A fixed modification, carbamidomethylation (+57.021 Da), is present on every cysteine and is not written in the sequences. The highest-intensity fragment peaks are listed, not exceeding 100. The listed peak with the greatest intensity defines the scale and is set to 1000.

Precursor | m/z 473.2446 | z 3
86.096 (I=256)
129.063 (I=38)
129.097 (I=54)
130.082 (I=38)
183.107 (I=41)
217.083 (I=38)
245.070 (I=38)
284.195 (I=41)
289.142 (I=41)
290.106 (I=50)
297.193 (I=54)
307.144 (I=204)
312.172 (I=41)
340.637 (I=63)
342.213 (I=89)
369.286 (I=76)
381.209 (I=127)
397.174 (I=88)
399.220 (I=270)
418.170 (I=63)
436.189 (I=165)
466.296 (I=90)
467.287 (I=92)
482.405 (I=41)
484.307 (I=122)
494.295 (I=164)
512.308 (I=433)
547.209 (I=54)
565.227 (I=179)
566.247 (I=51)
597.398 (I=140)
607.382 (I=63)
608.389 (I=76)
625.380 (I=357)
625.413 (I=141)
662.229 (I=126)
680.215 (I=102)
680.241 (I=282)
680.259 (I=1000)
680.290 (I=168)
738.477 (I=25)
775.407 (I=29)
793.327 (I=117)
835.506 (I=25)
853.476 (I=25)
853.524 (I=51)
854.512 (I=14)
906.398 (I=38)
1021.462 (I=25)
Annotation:
307.144	y2 +CK
436.189	y3 +E
565.227	y4 +E
680.259	y5 +D
340.637	y5^2
793.327	y6 +L
397.174	y6^2
1021.462	y8 +DL
284.195	b3 +LGI
512.308	b5 +LD
625.380	b6 +L
738.477	b7 +L
418.170	y3-18
547.209	y4-18
494.295	b5-18
607.382	b6-18
835.506	b8-18
597.398	a6
86.096	imm. L/I
Candidate: LGILDLLDEECK - 99%
Modified residues: only the fixed ones; Chemical formula: C61H104N14O22S; Precursor mass error: -3.6 ppm; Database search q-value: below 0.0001; Precursor neutral mass: 1416.712 Da; Residues whose order the peaks leave open: L1-I3, C11-K12

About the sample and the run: In terms of species, the sample is from Homo sapiens. Digestion: trypsin. What were the spectra measured on? TripleTOF 5600.